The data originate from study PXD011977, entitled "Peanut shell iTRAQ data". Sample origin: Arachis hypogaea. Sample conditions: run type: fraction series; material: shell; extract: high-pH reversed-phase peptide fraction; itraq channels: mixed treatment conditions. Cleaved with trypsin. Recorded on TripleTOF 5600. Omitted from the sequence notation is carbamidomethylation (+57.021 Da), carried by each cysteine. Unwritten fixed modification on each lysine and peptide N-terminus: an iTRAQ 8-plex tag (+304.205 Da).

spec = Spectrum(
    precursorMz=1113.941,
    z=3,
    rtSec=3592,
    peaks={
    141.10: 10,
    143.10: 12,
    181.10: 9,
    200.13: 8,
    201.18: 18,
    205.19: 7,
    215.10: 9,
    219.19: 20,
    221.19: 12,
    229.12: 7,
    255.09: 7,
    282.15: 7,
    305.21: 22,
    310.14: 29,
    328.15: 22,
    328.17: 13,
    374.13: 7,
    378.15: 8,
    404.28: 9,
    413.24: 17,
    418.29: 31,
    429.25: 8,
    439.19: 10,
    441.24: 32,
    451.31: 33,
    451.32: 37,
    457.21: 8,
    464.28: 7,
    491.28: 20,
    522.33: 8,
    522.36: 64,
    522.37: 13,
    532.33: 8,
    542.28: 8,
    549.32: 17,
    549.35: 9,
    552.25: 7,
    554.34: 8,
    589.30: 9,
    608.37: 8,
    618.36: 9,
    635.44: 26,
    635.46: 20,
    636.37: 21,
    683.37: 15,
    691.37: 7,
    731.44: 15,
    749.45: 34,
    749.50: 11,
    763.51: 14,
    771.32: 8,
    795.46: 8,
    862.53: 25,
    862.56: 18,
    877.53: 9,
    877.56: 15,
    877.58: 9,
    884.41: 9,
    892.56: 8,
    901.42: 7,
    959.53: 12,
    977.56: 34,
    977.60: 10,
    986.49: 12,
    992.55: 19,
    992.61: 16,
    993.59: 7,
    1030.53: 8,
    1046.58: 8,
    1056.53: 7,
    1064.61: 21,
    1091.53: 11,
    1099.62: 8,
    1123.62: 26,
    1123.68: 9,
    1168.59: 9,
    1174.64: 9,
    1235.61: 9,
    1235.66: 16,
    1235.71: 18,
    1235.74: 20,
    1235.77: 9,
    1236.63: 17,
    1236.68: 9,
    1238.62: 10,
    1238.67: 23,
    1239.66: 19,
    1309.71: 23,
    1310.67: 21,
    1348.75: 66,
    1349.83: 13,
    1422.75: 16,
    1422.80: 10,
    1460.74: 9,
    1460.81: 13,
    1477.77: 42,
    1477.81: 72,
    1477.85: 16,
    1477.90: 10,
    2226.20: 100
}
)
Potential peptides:
* IMSLIDSGNIEPTELLADMDNQIAK (confidence 0.99)
Modified residues: only the fixed ones
Chemical formula: C130[13C]14H243N35[15N]2O48S2
Share of listed intensity explained: 38%
Cleavages seen: 18 of 24
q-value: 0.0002
Observed mass: 3338.801 Da
Order not fixed by the main ion series: M2-S3, G8-N9, P12-L15, L16-A17
Peaks accounted for:
1348.75 → b10+
522.36 → y2+
1477.77 → b11+
451.32 → y1+
749.45 → b4+
977.56 → b6+
418.29 → b1+
635.44 → y3+
1123.62 → y7+
862.53 → b5+
305.21 → cleaved tag
328.15 → internal-EPT
1064.61 → b7+
636.37 → b3+
992.55 → y6+
413.24 → internal-LLAD
1235.66 → b9+
1422.75 → y10+
731.44 → b4-H2O+
763.51 → y4+
1238.62 → y8+
1460.74 → b11-NH3+
618.36 → b3-H2O+
877.53 → y5+
608.37 → a3+
1046.58 → b7-H2O+
374.13 → internal-DSGN